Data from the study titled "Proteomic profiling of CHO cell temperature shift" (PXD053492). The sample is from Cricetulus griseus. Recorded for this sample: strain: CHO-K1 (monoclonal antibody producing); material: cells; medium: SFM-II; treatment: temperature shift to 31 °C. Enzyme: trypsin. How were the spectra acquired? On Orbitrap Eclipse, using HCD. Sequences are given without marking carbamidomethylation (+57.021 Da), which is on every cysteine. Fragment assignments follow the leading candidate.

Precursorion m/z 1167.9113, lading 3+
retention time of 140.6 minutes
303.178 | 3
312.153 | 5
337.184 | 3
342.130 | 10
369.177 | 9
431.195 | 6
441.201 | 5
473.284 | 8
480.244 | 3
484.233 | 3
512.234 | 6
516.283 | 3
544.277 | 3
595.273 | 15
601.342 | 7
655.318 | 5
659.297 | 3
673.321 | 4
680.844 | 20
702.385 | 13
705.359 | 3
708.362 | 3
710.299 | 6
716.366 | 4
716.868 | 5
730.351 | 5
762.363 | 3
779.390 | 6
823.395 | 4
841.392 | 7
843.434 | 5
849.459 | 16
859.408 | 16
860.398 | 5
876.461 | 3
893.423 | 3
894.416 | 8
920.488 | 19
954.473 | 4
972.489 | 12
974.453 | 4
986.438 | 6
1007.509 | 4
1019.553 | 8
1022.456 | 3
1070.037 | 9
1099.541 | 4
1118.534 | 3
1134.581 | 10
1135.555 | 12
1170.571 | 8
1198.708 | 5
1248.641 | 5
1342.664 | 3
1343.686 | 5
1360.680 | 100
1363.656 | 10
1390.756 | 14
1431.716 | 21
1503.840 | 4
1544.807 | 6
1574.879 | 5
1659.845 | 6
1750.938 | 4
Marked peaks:
y2 +QR: 303.178
y4 +GL: 473.284
y5 +Q: 601.342
y6 +T: 702.385
y7 +F: 849.459
y8 +A: 920.488
y9 +V: 1019.553
y10 +D: 1134.581
y12 +PE: 1360.680
y12(2+): 680.844
y13 +A: 1431.716
y13(2+): 716.366
y14 +L: 1544.807
y15 +D: 1659.845
y20(2+): 1070.037
b4: 431.195
b5 +I: 544.277
b6 +E: 673.321
b7 +W: 859.408
b8 +I: 972.489
b9 +Y: 1135.555
b10 +L: 1248.641
b11 +D: 1363.656
y12-18: 1342.664
y21-18(2+): 1118.534
b6-18: 655.318
b7-18: 841.392
b8-18: 954.473
a5: 516.283
int PVD: 312.153
int DPE: 342.130
int GPVD: 369.177
int PEDV: 441.201
int PEGPV: 480.244
int PEDVA: 512.234
int PEGPVD: 595.273
y13(2+) 13C: 716.868
Best candidate: ELGMIEWIYLDPEGPVDLAPEDVAFTQGLQR (99%)
Modifications: none; Molecular formula: C159H241N37O50S; Precursor error: -1.5 ppm; Explained intensity: 75%; Cleavages seen: 20 of 30; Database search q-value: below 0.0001; Protein: Friend virus susceptibility protein 1 (C6H19orf48, G3I4S4); Observed mass: 3500.712 Da; Stretches of unproven order: E1-M4, P12-V16, P20-E21, G28-L29, Q30-R31